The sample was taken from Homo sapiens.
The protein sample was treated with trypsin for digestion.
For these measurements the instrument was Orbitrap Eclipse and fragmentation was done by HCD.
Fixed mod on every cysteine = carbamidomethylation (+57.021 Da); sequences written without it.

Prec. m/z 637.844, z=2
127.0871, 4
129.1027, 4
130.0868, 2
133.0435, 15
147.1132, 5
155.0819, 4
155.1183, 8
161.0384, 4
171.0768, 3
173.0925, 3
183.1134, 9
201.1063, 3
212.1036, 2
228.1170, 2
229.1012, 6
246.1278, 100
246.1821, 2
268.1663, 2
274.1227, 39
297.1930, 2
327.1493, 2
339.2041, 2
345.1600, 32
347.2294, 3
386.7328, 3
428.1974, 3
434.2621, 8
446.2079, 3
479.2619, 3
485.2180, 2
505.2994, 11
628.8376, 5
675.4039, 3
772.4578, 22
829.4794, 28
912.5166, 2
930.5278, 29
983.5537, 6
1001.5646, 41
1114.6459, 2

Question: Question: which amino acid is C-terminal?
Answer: Lysine, written K.

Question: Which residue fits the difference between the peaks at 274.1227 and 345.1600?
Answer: Subtraction gives 71.0373, which matches the residue mass of alanine (A) (71.0371).

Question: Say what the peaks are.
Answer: 147.11 (y1), 246.18 (y2), 347.23 (y3), 434.26 (y4), 505.30 (y5), 675.40 (y7), 772.46 (y8), 386.73 (y8 2+), 829.48 (y9), 930.53 (y10), 1001.56 (y11), 1114.65 (y12), 274.12 (b2), 345.16 (b3), 446.21 (b4), 129.10 (y1-H2O), 130.09 (y1-NH3), 912.52 (y10-H2O), 983.55 (y11-H2O), 327.15 (b3-H2O), 428.20 (b4-H2O), 485.22 (b5-H2O), 133.04 (a1), 246.13 (a2), 628.84 (precursor-H2O 2+), 127.09 (GP-CO internal), 155.08 (GP internal), 173.09 (AT internal), 212.10 (GPG internal), 268.17 (PGI internal), 339.20 (PGIA internal)

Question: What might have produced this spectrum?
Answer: CLATGPGIASTVK
Confidence: 99%
Other possibilities: -

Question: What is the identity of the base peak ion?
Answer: m/z 246.1278 is a2: the first 2 residues (CL), charge 1+, minus CO.

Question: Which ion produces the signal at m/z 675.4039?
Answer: Peak at m/z 675.4039, assigned y7: the last 7 residues (GIASTVK), charge 1+.